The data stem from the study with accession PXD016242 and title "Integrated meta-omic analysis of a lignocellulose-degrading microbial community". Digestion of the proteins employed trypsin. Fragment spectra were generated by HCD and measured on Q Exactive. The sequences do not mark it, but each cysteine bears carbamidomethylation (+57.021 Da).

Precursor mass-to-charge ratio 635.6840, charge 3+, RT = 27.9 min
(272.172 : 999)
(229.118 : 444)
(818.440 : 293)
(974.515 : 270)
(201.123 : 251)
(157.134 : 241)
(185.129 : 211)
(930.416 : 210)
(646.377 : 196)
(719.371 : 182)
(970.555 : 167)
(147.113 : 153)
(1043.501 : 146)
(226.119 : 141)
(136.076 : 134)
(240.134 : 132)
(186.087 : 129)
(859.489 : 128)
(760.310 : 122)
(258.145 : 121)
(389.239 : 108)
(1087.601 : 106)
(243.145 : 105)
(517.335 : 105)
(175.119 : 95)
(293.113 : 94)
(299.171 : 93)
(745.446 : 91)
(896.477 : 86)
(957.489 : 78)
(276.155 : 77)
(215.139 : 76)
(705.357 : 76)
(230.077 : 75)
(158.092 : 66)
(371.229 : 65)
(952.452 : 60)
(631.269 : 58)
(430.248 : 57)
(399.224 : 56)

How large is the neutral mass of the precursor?
Neutral mass: 1904.030 Da; formula: (m/z − 1.00728) × 3.

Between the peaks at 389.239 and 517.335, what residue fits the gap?
A residue mass of 128.095, that of lysine (K), matches the observed gap of 128.096.

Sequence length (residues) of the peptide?
Peptide length = 16 residues.

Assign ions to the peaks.
y1 147.113, y2 276.155, y3 389.239, y4 517.335, y5 646.377, y6 745.446, y7 859.489, y7 2+ 430.248, y8 974.515, y9 1087.601, y15 2+ 896.477, b2 185.129, b3 299.171, b6 719.371, b7 818.440, y2-H2O 258.145, y3-H2O 371.229, y8-NH3 957.489, a2 157.134, int(AN-CO) 158.092, int(AN) 186.087, int(EV-CO) 201.123, int(EV) 229.118, int(DN) 230.077, int(NK) 243.145, int(YE) 293.113, Imm-Y 136.076

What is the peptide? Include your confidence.
IANKYEVIDNVEKLEK (confidence 99%)

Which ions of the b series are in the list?
b2, b3, b6 and b7.

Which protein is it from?
Aldehyde-alcohol dehydrogenase (Cthe_0423, A3DCI2, Acetivibrio thermocellus), residues 4 to 19.

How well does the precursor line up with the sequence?
Calculation gives m/z 635.6824, hence an error of +2.5 ppm.